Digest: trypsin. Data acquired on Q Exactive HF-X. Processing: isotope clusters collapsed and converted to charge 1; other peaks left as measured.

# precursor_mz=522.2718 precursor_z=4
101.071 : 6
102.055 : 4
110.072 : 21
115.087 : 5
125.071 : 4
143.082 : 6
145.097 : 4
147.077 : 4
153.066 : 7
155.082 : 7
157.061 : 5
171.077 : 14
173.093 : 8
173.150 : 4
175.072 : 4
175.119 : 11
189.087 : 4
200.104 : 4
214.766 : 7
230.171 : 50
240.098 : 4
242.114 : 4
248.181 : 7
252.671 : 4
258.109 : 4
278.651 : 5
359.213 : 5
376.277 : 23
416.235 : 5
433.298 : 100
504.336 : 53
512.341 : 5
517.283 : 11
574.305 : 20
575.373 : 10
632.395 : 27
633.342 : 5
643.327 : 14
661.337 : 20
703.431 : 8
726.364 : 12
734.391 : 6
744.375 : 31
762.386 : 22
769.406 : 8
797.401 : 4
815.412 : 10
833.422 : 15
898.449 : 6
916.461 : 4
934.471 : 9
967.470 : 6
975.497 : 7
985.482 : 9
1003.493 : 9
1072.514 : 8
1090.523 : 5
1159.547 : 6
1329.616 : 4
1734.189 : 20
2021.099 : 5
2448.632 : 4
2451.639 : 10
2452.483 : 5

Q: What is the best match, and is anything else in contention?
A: (+229.16)-EGTGSTATSSSSTAGAAGK(+229.16) [99%]

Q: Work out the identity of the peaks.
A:
m/z 376.277: y1
m/z 433.298: y2
m/z 504.336: y3
m/z 252.671: y3²⁺
m/z 575.373: y4
m/z 632.395: y5
m/z 703.431: y6
m/z 359.213: b1
m/z 416.235: b2
m/z 517.283: b3
m/z 574.305: b4
m/z 661.337: b5
m/z 762.386: b6
m/z 833.422: b7
m/z 934.471: b8
m/z 643.327: b5-H2O
m/z 744.375: b6-H2O
m/z 815.412: b7-H2O
m/z 916.461: b8-H2O
m/z 1003.493: b9-H2O
m/z 1090.523: b10-H2O
m/z 633.342: a5
m/z 734.391: a6
m/z 115.087: internal-AA-CO
m/z 143.082: internal-AA
m/z 145.097: internal-TA-CO
m/z 147.077: internal-SS-CO
m/z 155.082: internal-TA-H2O
m/z 157.061: internal-SS-H2O
m/z 171.077: internal-ST-H2O
m/z 173.093: internal-TA
m/z 175.072: internal-SS
m/z 189.087: internal-ST
m/z 200.104: internal-AGA
m/z 102.055: immonium E
m/z 230.171: whole tag